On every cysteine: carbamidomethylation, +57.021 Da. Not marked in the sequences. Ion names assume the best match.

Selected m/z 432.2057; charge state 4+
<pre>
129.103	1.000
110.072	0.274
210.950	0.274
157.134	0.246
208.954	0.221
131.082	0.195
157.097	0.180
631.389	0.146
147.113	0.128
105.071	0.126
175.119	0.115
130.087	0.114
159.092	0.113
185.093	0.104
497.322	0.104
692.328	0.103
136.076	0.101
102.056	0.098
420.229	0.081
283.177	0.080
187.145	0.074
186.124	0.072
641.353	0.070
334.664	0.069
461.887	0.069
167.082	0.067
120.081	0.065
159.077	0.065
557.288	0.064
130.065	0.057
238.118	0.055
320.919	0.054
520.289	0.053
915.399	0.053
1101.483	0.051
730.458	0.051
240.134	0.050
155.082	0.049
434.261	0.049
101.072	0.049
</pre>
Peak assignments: immonium E (102.056); immonium H (110.072); y1-H2O (129.103); y1-NH3 (130.087); y1 (147.113); a2 (157.097); immonium W (159.092); b2-H2O (167.082); b2 (185.093); internal-PGK (283.177); y5-H2O²⁺ (334.664); y3 (420.229); y11³⁺ (461.887); y4 (557.288); y11²⁺ (692.328); y7 (915.399); y8 (1101.483)
Putative peptide: SPSAPGKWNDEHCLK
Estimated probability: 99%
Also possible: n/a
Molecular formula: C74H112N22O24S
Precursor mass error: -0.2 ppm
Explained intensity: 53%
Cleavages seen: 7 of 14
From protein: P-selectin (SELP, P16109)
Residues: 138-152
Species: Homo sapiens
Stretches of unproven order: S1-P2, S3-A4, P5-K7, N9-E11, C13-L14

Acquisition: Sample source (organism): Homo sapiens. Conditions of this sample: material: peripheral blood mononuclear cells; treatment: inflammatory stimulation plus dexamethasone; extract: cytoplasmic proteins. Protein cleavage by trypsin. Fragmentation by HCD.